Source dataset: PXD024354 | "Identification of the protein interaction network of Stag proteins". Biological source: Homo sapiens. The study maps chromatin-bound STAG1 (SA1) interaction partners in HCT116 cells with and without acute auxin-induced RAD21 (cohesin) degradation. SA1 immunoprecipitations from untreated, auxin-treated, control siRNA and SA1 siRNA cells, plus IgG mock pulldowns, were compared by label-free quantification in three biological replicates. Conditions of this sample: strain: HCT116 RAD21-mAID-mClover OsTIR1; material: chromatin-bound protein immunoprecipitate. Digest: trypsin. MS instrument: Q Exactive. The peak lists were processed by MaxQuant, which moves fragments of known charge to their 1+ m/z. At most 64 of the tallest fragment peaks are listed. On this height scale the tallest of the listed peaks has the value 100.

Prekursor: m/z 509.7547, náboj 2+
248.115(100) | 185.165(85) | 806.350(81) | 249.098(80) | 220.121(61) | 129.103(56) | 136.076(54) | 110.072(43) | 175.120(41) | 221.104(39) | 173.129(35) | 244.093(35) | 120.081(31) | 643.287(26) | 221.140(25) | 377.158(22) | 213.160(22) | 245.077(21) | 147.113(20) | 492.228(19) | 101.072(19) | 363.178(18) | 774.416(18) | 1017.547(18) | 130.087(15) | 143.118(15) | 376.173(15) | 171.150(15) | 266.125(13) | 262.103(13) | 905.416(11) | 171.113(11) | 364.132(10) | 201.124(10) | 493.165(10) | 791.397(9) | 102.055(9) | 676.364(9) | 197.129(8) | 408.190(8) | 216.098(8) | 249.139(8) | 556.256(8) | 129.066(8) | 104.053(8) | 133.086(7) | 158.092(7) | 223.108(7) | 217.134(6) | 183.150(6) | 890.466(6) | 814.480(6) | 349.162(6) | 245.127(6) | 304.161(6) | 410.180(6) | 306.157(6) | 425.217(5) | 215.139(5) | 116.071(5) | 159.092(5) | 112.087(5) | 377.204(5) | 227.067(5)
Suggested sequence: IVYSMYSR
Confidence: secure, 99%
PTMs: none
Elemental formula: C46H71N11O13S
Monoisotopic mass: 1017.4954 Da
Bond coverage: 6 of 7
Protein match: Protein C-mannosyl-transferase DPY19L1 (DPY19L1, Q2PZI1)
Position in protein: 587-594
Precursor neutral mass: 1017.495 Da
Fragment annotation: 104.05 imm(M), 112.09 imm(R-NH3), 136.08 imm(Y), 158.09 y1-NH3+, 175.12 y1+, 185.17 a2+, 213.16 b2+, 245.13 y2-NH3+, 408.19 y3-NH3+, 425.22 y3+, 556.26 y4+, 643.29 y5+, 806.35 y6+, 905.42 y7+